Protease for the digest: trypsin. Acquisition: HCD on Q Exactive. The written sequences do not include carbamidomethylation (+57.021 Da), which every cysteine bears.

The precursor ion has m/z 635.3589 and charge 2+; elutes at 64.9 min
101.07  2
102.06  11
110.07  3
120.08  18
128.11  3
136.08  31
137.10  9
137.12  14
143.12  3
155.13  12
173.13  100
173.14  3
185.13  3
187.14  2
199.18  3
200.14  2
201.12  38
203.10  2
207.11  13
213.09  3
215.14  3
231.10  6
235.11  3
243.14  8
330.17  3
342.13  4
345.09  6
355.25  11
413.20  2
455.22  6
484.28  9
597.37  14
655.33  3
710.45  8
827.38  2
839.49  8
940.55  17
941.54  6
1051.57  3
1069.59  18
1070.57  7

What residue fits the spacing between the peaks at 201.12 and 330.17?
Observed 129.05, residue mass 129.04, matched to glutamate (E).

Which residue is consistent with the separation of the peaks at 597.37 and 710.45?
The gap amounts to 113.08; the matching residue is leucine or isoleucine (L/I) at residue mass 113.08.

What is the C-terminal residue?
K, lysine.

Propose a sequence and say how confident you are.
SLETEILESLK(+8)
Reliability: very strong

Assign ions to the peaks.
- 102.06: E immonium
- 137.12: y1-H2O
- 155.13: y1
- 173.13: a2
- 201.12: b2
- 203.10: int(ET-CO)
- 213.09: int(ET-H2O)
- 215.14: int(LE-CO)
- 231.10: int(ET)
- 243.14: int(LE)
- 330.17: b3
- 355.25: y3
- 413.20: b4-H2O
- 484.28: y4
- 597.37: y5
- 655.33: b6-H2O
- 710.45: y6
- 839.49: y7
- 940.55: y8
- 1051.57: y9-H2O
- 1069.59: y9

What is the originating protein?
Nestin (NES, P48681, Homo sapiens), residues 820 to 830.

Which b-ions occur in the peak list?
b2 and b3.